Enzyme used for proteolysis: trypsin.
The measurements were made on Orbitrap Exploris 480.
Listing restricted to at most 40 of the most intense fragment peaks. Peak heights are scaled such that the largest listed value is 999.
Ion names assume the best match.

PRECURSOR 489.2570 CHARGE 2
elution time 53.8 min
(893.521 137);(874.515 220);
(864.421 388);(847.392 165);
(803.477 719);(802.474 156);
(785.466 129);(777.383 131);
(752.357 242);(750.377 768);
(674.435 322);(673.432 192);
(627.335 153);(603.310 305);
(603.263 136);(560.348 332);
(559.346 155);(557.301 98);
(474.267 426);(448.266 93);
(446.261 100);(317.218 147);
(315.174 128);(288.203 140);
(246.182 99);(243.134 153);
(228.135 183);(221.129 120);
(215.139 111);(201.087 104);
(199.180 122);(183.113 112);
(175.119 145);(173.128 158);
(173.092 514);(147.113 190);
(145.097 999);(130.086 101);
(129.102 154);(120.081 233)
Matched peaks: 175.119 = y1 +R, 288.203 = y2 +I, 474.267 = y4 +GE, 603.310 = y5 +E, 750.377 = y6 +F, 864.421 = y7 +N, 228.135 = b2 +LN, 847.392 = y7-NH3, 120.081 = F immonium
Likeliest peptide: LNFEGEIR, probability 0.99
Calculated monoisotopic mass: 976.4978 Da; Error: +1.7 ppm; Intensity explained: 30%; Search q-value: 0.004